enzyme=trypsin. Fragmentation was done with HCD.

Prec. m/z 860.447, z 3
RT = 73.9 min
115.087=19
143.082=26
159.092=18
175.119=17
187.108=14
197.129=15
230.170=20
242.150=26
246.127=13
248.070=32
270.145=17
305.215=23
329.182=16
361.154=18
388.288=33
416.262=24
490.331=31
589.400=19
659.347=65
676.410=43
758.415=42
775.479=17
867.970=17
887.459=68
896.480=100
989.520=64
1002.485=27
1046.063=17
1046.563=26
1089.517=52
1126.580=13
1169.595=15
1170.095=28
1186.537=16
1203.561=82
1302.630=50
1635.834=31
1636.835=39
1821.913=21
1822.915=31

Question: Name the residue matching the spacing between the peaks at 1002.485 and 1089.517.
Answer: Here the gap is 87.032, a match for serine (S) with its residue mass of 87.032.

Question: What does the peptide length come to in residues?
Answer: 22 residues.

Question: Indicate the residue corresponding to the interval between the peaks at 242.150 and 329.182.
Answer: It works out to 87.032, which fits serine (S) (residue mass 87.032).

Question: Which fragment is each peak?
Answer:
- y1, 175.119
- y4, 416.262
- y7, 659.347
- y8, 758.415
- y9, 887.459
- y10, 1002.485
- y11, 1089.517
- y12, 1203.561
- y13, 1302.630
- y14(2+), 867.970
- y15(2+), 896.480
- y17(2+), 1046.063
- y19(2+), 1169.595
- b2, 143.082
- b3, 242.150
- b4, 329.182
- b14, 1821.913
- y12-17, 1186.537
- a2, 115.087
- int. VS, 187.108
- int. SC(cam), 248.070
- int. SC(cam)L, 361.154
- int. GK(tmtpro), 490.331
- int. GK(tmtpro)V, 589.400
- int. WGK(tmtpro), 676.410
- int. WGK(tmtpro)V, 775.479
- imm. W, 159.092
- intact tag, 305.215
- y17(2+) isotope, 1046.563
- y19(2+) isotope, 1170.095
- b14 isotope, 1822.915

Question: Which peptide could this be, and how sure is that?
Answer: AAVSC(cam)LWGK(tmtpro)VNSDEVGGEALGR
Conf.: 0.99
Other possibilities: nothing close

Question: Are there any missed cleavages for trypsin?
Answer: Cleavage did not occur after K9; the total is 1.